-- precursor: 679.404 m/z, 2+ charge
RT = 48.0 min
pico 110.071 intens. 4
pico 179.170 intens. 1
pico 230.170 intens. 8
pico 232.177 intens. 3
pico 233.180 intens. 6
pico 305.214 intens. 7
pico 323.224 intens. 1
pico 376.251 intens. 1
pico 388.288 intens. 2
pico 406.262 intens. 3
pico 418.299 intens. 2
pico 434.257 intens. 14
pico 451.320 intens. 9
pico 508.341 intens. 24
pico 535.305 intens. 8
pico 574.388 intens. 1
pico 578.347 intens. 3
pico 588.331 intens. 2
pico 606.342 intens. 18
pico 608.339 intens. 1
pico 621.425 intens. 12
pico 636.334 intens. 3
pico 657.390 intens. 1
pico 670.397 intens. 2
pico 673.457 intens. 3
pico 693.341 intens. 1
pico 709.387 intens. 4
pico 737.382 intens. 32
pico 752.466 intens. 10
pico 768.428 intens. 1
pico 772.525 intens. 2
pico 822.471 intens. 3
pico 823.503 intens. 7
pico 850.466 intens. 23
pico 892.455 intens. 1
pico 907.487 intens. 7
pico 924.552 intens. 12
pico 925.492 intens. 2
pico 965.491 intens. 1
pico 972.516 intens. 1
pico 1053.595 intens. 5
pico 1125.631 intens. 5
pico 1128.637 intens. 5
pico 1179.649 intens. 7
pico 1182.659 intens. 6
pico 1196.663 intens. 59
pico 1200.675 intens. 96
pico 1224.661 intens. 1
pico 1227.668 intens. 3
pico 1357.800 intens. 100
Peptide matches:
- (+304.21)-ETAMIGK(+304.21) [99%]
Calculated monoisotopic mass: 1356.7932 Da; Matched intensity: 56%; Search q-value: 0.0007; Observed mass: 1356.793 Da
Peak assignments:
| m/z | ion |
|---|---|
| 305.21 | cleaved tag |
| 406.26 | a1+ |
| 434.26 | b1+ |
| 451.32 | y1+ |
| 508.34 | y2+ |
| 535.31 | b2+ |
| 578.35 | a3+ |
| 588.33 | b3-H2O+ |
| 606.34 | b3+ |
| 621.43 | y3+ |
| 670.40 | parent-H2O++ |
| 709.39 | a4+ |
| 737.38 | b4+ |
| 752.47 | y4+ |
| 822.47 | a5+ |
| 823.50 | y5+ |
| 850.47 | b5+ |
| 907.49 | b6+ |
| 924.55 | y6+ |
| 1357.80 | parent+ |

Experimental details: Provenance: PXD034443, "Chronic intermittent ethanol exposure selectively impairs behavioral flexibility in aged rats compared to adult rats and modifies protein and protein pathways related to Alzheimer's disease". This one is from Rattus norvegicus. Sample conditions: material: hippocampus; time: aged (70 weeks old at start); tmt mix: ethanol gavage and water gavage rats; fraction: 4. The sample was digested using trypsin. Measurements were performed with Q Exactive HF as the instrument.